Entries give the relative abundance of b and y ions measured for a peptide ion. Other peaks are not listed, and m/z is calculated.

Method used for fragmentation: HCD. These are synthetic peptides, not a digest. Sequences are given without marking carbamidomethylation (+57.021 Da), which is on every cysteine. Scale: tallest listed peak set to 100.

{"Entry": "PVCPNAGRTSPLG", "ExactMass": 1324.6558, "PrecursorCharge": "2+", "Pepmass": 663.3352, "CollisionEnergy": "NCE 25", "mz_array": [197.128, 286.176, 357.159, 373.208, 454.212, 485.259, 520.751, 565.275, 568.255, 569.277, 614.809, 625.819, 639.292, 687.378, 758.416, 852.414, 872.458, 953.462, 969.511, 1040.494, 1129.542, 1228.610], "intensity_array": [24, 14, 74, 2, 1, 6, 4, 81, 1, 3, 2, 18, 3, 7, 5, 2, 3, 2, 100, 11, 38, 3], "ann": ["b2", "y3", "b3", "y4", "b4", "y10^2", "b10^2", "y11^2", "b5", "b11^2", "y12^2", "b12^2", "b6", "y7", "y8", "b8", "y9", "b9", "y10", "b10", "y11", "y12"]}

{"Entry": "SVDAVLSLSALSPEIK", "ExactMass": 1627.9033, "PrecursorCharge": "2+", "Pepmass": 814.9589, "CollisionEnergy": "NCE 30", "mz_array": [147.113, 187.108, 260.197, 302.135, 373.172, 389.239, 472.240, 486.292, 573.324, 585.324, 672.356, 686.408, 757.445, 785.440, 844.477, 957.562, 1044.594, 1157.678, 1256.746, 1327.783, 1442.810], "intensity_array": [12, 20, 18, 43, 75, 3, 35, 91, 54, 12, 9, 24, 36, 3, 81, 37, 87, 100, 17, 4, 9], "ann": ["y1", "b2", "y2", "b3", "b4", "y3", "b5", "y4", "y5", "b6", "b7", "y6", "y7", "b8", "y8", "y9", "y10", "y11", "y12", "y13", "y14"]}

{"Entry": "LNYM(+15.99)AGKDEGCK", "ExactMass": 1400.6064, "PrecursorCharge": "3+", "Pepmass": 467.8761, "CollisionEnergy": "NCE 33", "mz_array": [147.113, 228.134, 247.107, 307.143, 364.165, 432.698, 493.208, 506.215, 587.747, 608.234, 644.768, 793.351, 864.388, 1011.423], "intensity_array": [100, 26, 12, 17, 23, 18, 21, 33, 61, 17, 48, 28, 58, 18], "ann": ["y1", "b2", "y4^2", "y2", "y3", "y8^2", "y4", "y9^2", "y10^2", "y5", "y11^2", "y7", "y8", "y9"]}

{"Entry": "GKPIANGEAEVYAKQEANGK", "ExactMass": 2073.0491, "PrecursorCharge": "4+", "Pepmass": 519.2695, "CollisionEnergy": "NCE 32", "mz_array": [147.113, 186.124, 204.134, 283.176, 318.177, 387.709, 389.214, 396.261, 423.227, 467.298, 504.759, 518.257, 519.607, 554.293, 618.815, 624.315, 630.318, 638.362, 646.315, 654.333, 718.854, 747.365, 767.405, 774.410, 845.448, 1008.511], "intensity_array": [28, 61, 20, 5, 13, 17, 16, 14, 26, 23, 100, 15, 17, 79, 39, 18, 9, 10, 34, 87, 15, 23, 13, 22, 33, 29], "ann": ["y1", "b2", "y2", "b3", "y3", "y7^2", "y4", "b4", "y8^2", "b5", "y9^2", "y5", "b15^3", "y10^2", "y11^2", "b18^3", "y18^3", "b7", "y6", "y12^2", "y13^2", "y14^2", "b8", "y7", "y8", "y9"]}

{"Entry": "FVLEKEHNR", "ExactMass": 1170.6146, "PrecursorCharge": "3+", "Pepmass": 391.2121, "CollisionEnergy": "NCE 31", "mz_array": [175.119, 213.614, 247.144, 278.135, 289.162, 342.183, 406.704, 426.221, 463.246, 512.780, 555.263, 683.358, 812.401, 925.485], "intensity_array": [20, 6, 18, 2, 22, 70, 45, 67, 100, 25, 94, 85, 49, 5], "ann": ["y1", "y3^2", "b2", "y4^2", "y2", "y5^2", "y6^2", "y3", "y7^2", "y8^2", "y4", "y5", "y6", "y7"]}

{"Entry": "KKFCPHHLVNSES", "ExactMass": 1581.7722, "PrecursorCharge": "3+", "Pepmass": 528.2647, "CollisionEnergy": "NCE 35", "mz_array": [106.050, 129.102, 468.237, 524.779, 564.296, 574.313, 631.335, 674.851, 739.372], "intensity_array": [84, 60, 32, 76, 17, 89, 100, 72, 32], "ann": ["y1", "b2^2", "b7^2", "b8^2", "b4", "b9^2", "b10^2", "b11^2", "b12^2"]}

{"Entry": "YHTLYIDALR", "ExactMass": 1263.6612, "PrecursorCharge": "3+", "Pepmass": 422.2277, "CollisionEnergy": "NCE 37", "mz_array": [175.119, 288.203, 301.130, 359.240, 402.177, 474.267, 515.261, 587.351, 678.325], "intensity_array": [54, 21, 76, 65, 40, 100, 15, 16, 6], "ann": ["y1", "y2", "b2", "y3", "b3", "y4", "b4", "y5", "b5"]}

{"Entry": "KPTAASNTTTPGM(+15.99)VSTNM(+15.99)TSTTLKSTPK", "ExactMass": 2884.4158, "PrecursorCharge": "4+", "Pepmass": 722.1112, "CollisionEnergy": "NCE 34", "mz_array": [147.113, 226.155, 244.166, 327.203, 345.213, 386.203, 387.740, 398.240, 432.245, 438.263, 469.277, 481.779, 532.303, 556.309, 560.340, 605.821, 638.317, 662.842, 670.352, 671.999, 673.424, 687.340, 713.366, 739.364, 756.882, 771.400, 774.472, 806.417, 872.447, 875.520, 879.934, 908.445, 956.971, 962.552, 973.495, 1007.495, 1063.599, 1210.635, 1425.725, 1512.757, 1611.826], "intensity_array": [16, 45, 100, 5, 18, 11, 5, 11, 31, 7, 24, 7, 4, 22, 29, 9, 77, 12, 39, 7, 21, 6, 27, 7, 48, 41, 28, 26, 34, 36, 12, 23, 82, 46, 77, 10, 40, 10, 7, 12, 6], "ann": ["y1", "b2", "y2", "b3", "y3", "b8^2", "y7^2", "b4", "y4", "y8^2", "b5", "y9^2", "y10^2", "b6", "y5", "y11^2", "y18^3", "y12^2", "b7", "y19^3", "y6", "b14^2", "y13^2", "y21^3", "y14^2", "b8", "y7", "y15^2", "b9", "y8", "y16^2", "y17^2", "y18^2", "y9", "b10", "y19^2", "y10", "y11", "y13", "y14", "y15"]}

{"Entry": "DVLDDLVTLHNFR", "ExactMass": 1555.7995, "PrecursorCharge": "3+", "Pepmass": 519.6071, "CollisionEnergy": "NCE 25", "mz_array": [215.103, 328.187, 394.214, 436.230, 443.214, 443.748, 500.290, 557.804, 573.289, 615.317, 671.859, 686.373, 787.421, 886.489], "intensity_array": [20, 1, 3, 1, 2, 4, 4, 10, 8, 34, 100, 4, 16, 4], "ann": ["b2", "b3", "y6^2", "y3", "b4", "y7^2", "y8^2", "y9^2", "y4", "y10^2", "y11^2", "y5", "y6", "y7"]}

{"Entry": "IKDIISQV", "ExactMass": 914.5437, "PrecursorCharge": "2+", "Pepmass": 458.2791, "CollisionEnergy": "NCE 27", "mz_array": [118.086, 242.186, 246.145, 292.194, 333.177, 335.710, 357.213, 399.740, 446.261, 470.297, 583.381, 670.413, 674.372, 798.472, 802.467], "intensity_array": [64, 25, 29, 8, 57, 10, 33, 11, 14, 85, 100, 35, 5, 61, 31], "ann": ["y1", "b2", "y2", "b5^2", "y3", "b6^2", "b3", "b7^2", "y4", "b4", "b5", "b6", "y6", "b7", "y7"]}

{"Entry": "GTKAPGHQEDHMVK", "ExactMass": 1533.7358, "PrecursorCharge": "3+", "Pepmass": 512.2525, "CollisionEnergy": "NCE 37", "mz_array": [147.113, 159.076, 246.181, 358.208, 512.237, 514.281, 540.748, 579.768, 589.275, 624.793, 649.342, 758.350, 886.409], "intensity_array": [54, 100, 34, 38, 42, 29, 11, 16, 70, 15, 10, 13, 16], "ann": ["y1", "b2", "y2", "b4", "y8^2", "y4", "y9^2", "b11^2", "y10^2", "y11^2", "b7", "y6", "y7"]}

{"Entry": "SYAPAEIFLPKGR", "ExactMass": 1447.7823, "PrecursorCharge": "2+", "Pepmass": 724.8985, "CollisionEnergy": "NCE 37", "mz_array": [175.119, 232.140, 251.103, 322.140, 359.224, 360.235, 415.766, 419.193, 457.288, 480.287, 515.806, 564.332, 570.372, 599.851, 619.272, 717.441, 830.525, 959.567, 1030.604, 1127.657, 1198.694], "intensity_array": [10, 6, 71, 11, 1, 2, 3, 2, 83, 2, 6, 19, 42, 5, 1, 100, 64, 54, 49, 89, 15], "ann": ["y1", "y2", "b2", "b3", "y6^2", "y3", "y7^2", "b4", "y4", "y8^2", "y9^2", "y10^2", "y5", "y11^2", "b6", "y6", "y7", "y8", "y9", "y10", "y11"]}